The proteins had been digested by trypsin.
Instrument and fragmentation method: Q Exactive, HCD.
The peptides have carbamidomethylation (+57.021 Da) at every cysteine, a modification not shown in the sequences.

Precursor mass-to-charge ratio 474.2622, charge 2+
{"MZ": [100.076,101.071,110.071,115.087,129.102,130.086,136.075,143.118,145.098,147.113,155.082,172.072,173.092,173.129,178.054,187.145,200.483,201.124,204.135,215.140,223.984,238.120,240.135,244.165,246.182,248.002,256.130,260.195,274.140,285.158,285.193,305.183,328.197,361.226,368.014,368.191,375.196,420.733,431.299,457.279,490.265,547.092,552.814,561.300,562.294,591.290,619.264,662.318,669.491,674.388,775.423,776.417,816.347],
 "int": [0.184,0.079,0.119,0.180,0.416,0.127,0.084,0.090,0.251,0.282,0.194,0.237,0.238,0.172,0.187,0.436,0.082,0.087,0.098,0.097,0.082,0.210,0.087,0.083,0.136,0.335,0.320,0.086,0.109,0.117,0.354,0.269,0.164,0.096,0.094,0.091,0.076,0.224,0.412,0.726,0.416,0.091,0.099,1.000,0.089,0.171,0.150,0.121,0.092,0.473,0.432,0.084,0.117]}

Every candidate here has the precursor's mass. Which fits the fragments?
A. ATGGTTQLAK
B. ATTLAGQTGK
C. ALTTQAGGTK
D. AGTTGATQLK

B
Series b and y, matched ions: 3 for A, 9 for B, 3 for C and 2 for D.

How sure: high
Ion assignments: 561.300: y6, 674.388: y7, 775.423: y8, 490.265: y5, 129.102: y1-H2O, 256.130: b3-H2O, 147.113: y1, 305.183: y3, 145.098: a2, 173.092: b2, 155.082: b2-H2O, 130.086: y1-NH3, 274.140: b3, 204.135: y2, 101.071: imm Q